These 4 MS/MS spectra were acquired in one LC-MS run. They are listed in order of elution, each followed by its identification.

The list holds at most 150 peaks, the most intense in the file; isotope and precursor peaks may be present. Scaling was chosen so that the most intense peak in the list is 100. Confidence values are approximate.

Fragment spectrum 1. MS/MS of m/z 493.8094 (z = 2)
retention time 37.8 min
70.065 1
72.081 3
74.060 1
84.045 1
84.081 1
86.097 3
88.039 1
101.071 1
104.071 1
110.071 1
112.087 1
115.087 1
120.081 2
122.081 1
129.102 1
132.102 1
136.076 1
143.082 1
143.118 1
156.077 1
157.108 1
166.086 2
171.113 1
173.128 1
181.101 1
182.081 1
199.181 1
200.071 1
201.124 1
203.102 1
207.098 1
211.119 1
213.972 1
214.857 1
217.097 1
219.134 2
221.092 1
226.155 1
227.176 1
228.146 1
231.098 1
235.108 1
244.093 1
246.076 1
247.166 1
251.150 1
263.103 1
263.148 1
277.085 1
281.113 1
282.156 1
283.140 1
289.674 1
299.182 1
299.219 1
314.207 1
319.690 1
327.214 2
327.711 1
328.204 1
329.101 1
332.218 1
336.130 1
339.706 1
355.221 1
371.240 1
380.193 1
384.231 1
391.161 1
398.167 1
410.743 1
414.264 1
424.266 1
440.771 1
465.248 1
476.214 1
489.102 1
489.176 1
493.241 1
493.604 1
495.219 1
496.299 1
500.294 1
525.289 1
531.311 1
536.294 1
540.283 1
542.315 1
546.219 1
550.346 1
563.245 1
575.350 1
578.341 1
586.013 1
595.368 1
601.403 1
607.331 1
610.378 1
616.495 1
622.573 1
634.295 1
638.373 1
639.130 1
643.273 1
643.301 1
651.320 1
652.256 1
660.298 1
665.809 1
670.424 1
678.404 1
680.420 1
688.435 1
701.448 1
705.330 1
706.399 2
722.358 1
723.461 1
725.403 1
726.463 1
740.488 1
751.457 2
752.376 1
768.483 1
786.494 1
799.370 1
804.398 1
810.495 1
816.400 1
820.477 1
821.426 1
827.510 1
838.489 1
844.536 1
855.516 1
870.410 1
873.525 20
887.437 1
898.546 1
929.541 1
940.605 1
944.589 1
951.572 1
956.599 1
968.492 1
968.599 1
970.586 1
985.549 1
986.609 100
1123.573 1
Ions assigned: y1 +I at 132.102 | y2 +S at 219.134 | y3 +L at 332.218 | y5 +RI at 601.403 | y6 +S at 688.435 | y7 +R at 844.536 | b2 +AA at 143.082 | b3 +R at 299.182 | b5 +SR at 542.315 | b6++ +I at 328.204 | b7 +L at 768.483 | b8 +S at 855.516 | y2-H2O at 201.124 | y3-H2O at 314.207 | y6-H2O at 670.424 | y7-NH3 at 827.510 | y7-NH3++ at 414.264 | y8-NH3 at 898.546 | b3-NH3 at 282.156 | b5-NH3 at 525.289 | b5-NH3++ at 263.148 | b6-NH3 at 638.373 | b6-NH3++ at 319.690 | b7-NH3 at 751.457 | b8-NH3 at 838.489 | a2 at 115.087 | a7 at 740.488 | p at 986.609 | imm L/I at 86.097 | imm R-NH3 at 112.087
Likeliest peptide: AARSRILSI (90%)
Modifications: none | Formula: C42H79N15O12 | Mass error: +1.0 ppm | Share of listed intensity explained: 67% | Protein match: Vigilin (HDLBP, Q00341) | Taxon: Homo sapiens
Probable second peptide in the scan: VARPPGQDF (2+, m/z 493.76): y1 at 166.086 | b2 at 171.113 | y2 at 281.113 | b3 at 327.214 | b4 at 424.266 | y5 at 563.245 | b6 at 578.341 | y6 at 660.298 | b7 at 706.399 | y7 at 816.400 | b8 at 821.426 | y8 at 887.437

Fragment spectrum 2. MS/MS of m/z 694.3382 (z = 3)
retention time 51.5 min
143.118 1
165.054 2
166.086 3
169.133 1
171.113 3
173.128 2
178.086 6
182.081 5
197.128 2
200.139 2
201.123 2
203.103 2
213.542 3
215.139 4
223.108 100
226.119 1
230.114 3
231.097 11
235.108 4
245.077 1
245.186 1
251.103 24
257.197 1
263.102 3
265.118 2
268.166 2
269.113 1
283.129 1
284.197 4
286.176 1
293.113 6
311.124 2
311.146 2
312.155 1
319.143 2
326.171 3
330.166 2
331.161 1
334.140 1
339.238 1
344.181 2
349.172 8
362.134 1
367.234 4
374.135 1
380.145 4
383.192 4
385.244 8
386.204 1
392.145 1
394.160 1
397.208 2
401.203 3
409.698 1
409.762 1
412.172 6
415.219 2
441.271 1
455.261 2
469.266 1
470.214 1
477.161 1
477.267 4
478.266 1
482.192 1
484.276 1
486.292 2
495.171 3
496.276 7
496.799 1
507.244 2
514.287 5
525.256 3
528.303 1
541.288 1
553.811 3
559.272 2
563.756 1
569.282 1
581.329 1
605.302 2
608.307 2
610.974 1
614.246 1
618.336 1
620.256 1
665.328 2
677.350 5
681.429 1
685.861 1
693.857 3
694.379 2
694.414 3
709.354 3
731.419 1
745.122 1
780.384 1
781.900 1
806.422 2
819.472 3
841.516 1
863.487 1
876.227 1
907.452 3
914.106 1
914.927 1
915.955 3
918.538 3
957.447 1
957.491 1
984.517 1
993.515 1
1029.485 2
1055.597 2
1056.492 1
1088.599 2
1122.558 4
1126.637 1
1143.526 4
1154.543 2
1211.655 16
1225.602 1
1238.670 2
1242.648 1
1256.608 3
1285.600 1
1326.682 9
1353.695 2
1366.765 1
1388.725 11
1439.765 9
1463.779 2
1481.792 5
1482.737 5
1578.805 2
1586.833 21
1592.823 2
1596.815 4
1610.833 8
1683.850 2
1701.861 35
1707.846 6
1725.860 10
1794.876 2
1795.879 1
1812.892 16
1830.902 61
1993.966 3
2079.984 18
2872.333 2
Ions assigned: y3 +KDS at 349.172 | y4 +K at 477.267 | y5 +M at 608.307 | y6 +T at 709.354 | y8 +FK at 984.517 | y10 +AR at 1211.655 | y11 +D at 1326.682 | y12 +L at 1439.765 | y13 +F at 1586.833 | y14 +D at 1701.861 | y15 +E at 1830.902 | y15++ at 915.955 | y15+++ at 610.974 | y16 +Y at 1993.966 | y16+++ at 665.328 | b2 +SY at 251.103 | b3 +E at 380.145 | b4 +D at 495.171 | y3-H2O at 331.161 | y3-H2O++ at 166.086 | y14-H2O at 1683.850 | y15-H2O at 1812.892 | b3-H2O at 362.134 | b4-H2O at 477.161 | a2 at 223.108 | DF-CO internal at 235.108 | ED internal at 245.077 | KK internal at 257.197 | DF internal at 263.102 | YE-CO internal at 265.118 | YE internal at 293.113 | EDF-H2O internal at 374.135 | EDF internal at 392.145 | y4 isotope at 478.266
Likeliest peptide: SYEDFLDARFKTMKKDS (99%)
Modifications: none | Formula: C92H141N23O30S | Mass error: -0.4 ppm | Share of listed intensity explained: 55% | Protein match: Leucyl-cystinyl aminopeptidase (LNPEP, Q9UIQ6) | Taxon: Homo sapiens

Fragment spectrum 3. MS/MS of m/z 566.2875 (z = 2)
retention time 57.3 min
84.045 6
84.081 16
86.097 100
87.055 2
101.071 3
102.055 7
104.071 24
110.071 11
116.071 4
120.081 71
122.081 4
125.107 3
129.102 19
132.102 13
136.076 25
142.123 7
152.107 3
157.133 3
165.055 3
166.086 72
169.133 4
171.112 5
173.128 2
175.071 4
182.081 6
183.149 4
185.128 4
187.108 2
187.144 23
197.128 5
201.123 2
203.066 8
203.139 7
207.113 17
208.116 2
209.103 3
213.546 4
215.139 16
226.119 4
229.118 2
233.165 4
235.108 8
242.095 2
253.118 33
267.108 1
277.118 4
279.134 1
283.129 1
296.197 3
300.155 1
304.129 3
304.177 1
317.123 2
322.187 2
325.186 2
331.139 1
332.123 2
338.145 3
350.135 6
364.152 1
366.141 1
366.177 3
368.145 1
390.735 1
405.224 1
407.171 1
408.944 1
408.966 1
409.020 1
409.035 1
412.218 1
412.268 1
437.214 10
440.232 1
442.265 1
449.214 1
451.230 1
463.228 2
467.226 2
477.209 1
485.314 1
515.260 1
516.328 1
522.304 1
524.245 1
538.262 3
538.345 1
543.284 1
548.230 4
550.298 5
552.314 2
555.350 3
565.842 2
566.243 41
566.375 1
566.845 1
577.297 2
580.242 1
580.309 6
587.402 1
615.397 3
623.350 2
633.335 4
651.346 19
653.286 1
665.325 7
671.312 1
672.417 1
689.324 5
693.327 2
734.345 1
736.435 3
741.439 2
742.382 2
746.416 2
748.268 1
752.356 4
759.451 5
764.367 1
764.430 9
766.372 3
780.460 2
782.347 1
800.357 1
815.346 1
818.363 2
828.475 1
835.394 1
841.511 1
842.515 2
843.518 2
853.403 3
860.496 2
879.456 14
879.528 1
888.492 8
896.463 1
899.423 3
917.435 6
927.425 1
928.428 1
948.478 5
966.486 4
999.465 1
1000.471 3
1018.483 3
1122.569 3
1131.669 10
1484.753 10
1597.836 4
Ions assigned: y1 +F at 166.086 | y2 +S at 253.118 | y3 +D at 368.145 | y6 +HAI at 689.324 | y7 +E at 818.363 | y8 +V at 917.435 | y9 +T at 1018.483 | b2 +LT at 215.139 | b5 +VEH at 580.309 | b6 +A at 651.346 | b7 +I at 764.430 | b8 +D at 879.456 | b8++ at 440.232 | b9 +S at 966.486 | y2-H2O at 235.108 | y3-H2O at 350.135 | y6-H2O at 671.312 | y7-H2O at 800.357 | y8-H2O at 899.423 | y9-H2O at 1000.471 | b2-H2O at 197.128 | b3-H2O at 296.197 | b6-H2O at 633.335 | b7-H2O at 746.416 | b9-H2O at 948.478 | a2 at 187.144 | a5 at 552.314 | a6 at 623.350 | a7 at 736.435 | AI-CO internal at 157.133 | TV-CO internal at 173.128 | DS-CO internal at 175.071 | AI internal at 185.128 | TV internal at 201.123 | DS internal at 203.066 | HA internal at 209.103 | VE internal at 229.118 | EH internal at 267.108 | AID internal at 300.155 | HAI internal at 322.187 | EHA internal at 338.145 | VEH internal at 366.177 | VEHA internal at 437.214 | EHAI internal at 451.230 | TVEH internal at 467.226 | imm E-H2O at 84.045 | imm L/I at 86.097 | imm E at 102.055 | imm H at 110.071 | imm F at 120.081
Likeliest peptide: LTVEHAIDSF (99%)
Modifications: none | Formula: C51H78N12O17 | Mass error: -0.3 ppm | Share of listed intensity explained: 57% | Protein match: U4/U6.U5 tri-snRNP-associated protein 1 (SART1, O43290) | Taxon: Homo sapiens

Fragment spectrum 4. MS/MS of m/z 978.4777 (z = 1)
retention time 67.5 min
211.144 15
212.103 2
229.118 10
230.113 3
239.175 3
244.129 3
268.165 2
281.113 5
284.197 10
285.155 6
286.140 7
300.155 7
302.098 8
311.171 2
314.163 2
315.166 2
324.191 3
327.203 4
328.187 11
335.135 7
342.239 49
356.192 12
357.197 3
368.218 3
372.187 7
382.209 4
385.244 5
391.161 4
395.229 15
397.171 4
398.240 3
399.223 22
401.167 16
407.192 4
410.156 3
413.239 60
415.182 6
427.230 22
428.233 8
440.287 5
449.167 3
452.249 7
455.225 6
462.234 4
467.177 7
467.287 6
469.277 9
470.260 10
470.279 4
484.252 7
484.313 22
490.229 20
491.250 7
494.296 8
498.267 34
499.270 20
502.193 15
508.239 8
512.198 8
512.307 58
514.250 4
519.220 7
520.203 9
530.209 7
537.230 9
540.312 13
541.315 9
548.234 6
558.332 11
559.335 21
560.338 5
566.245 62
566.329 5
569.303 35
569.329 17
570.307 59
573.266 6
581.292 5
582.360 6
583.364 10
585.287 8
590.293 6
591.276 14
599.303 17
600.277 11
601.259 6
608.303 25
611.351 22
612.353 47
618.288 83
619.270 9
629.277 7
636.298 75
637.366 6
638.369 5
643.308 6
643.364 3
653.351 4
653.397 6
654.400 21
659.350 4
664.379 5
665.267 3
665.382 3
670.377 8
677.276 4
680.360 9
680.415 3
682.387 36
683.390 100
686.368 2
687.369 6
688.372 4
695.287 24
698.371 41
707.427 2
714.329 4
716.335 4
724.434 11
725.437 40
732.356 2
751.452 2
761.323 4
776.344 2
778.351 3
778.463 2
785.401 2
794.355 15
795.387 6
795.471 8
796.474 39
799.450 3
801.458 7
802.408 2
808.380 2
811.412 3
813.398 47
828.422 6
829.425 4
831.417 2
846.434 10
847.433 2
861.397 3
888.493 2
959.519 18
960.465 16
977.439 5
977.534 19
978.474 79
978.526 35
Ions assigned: y2 +DF at 281.113 | y3 +E at 410.156 | y4 +G at 467.177 | y5 +V at 566.245 | y6 +E at 695.287 | y7 +V at 794.355 | b3 +LAV at 284.197 | b4 +E at 413.239 | b5 +V at 512.307 | b6 +G at 569.329 | b7 +E at 698.371 | b8 +D at 813.398 | y4-H2O at 449.167 | y5-H2O at 548.234 | y6-H2O at 677.276 | y7-H2O at 776.344 | b4-H2O at 395.229 | b5-H2O at 494.296 | b7-H2O at 680.360 | b8-H2O at 795.387 | a4 at 385.244 | a5 at 484.313 | a7 at 670.377 | a8 at 785.401 | p-H2O at 960.465 | p at 978.474 | EVG internal at 286.140 | AVE internal at 300.155 | GED internal at 302.098 | VEV internal at 328.187 | AVEV internal at 399.223 | VGED internal at 401.167 | EVGE internal at 415.182
Likeliest peptide: LAVEVGEDF (99%)
Modifications: none | Formula: C44H67N9O16 | Mass error: -0.2 ppm | Share of listed intensity explained: 31% | Protein match: Centromere protein L (CENPL, Q8N0S6) | Taxon: Homo sapiens

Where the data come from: The study's record names Homo sapiens and Human immunodeficiency virus 1. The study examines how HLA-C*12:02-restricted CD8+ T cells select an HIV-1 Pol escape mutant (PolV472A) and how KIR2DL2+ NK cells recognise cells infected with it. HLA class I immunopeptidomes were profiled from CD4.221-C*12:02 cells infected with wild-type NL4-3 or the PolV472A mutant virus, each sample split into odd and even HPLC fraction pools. The sample: strain: CD4.221-C*12:02; material: B lymphoblastoid cells; treatment: HIV-1 NL4-3 PolV472A infection; genotype: virus Pol V472A mutant; time: 3 days post infection; extract: HLA class I peptides (W6/32 immunoprecipitation); fraction: odd fraction pool. No digest: the peptides were measured without adding a protease. Instrument | Q Exactive HF.